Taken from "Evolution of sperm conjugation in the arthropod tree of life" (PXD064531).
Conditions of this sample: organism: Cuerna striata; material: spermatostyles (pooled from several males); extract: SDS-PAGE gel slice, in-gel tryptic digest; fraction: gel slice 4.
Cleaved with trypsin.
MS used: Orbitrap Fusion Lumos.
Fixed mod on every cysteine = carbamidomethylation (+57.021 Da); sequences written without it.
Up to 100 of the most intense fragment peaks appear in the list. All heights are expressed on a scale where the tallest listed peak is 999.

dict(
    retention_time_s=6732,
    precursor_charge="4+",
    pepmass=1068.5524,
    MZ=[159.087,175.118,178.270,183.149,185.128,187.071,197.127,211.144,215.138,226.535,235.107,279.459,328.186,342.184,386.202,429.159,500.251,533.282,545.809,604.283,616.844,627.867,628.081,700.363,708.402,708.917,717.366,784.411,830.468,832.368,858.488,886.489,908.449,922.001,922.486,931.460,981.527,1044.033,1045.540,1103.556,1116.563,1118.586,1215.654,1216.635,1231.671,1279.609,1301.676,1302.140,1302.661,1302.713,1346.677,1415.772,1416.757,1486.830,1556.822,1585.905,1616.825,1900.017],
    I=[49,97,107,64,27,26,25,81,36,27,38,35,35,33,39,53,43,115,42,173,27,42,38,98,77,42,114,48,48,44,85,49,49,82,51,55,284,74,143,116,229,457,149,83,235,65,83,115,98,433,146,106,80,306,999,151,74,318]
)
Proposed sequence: LRDDSIPLAHIAIAVEGAGWESADNIPLMVANTLIGAWDR
Match confidence: 99%
Mods: none; Cleavages seen: 20 of 39; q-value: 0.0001; From protein: Mitochondrial-processing peptidase subunit beta (g.26414, A0A1B6GLP2); Residues: 270-309; Stretches of unproven order: L1-D4, S5-I6, P7-A9, E16-G17, W20-I26, P27-L28, N32-L34, G36-D39
Fragment assignments: 175.118 -> y1, 604.283 -> y5, 717.366 -> y6, 1045.540 -> y9, 1116.563 -> y10, 1215.654 -> y11, 1346.677 -> y12, 1556.822 -> y14, 500.251 -> b4, 700.363 -> b6, 981.527 -> b9, 1118.586 -> b10, 1231.671 -> b11, 1302.713 -> b12, 1415.772 -> b13, 708.402 -> b13++, 1486.830 -> b14, 1585.905 -> b15, 886.489 -> b17++, 922.001 -> b18++, 1900.017 -> b19, 183.149 -> internal IP-CO, 185.128 -> internal LA, 187.071 -> internal EG, 197.127 -> internal TL-H2O, 211.144 -> internal IP, 215.138 -> internal TL, 342.184 -> internal PLM, 386.202 -> internal VANT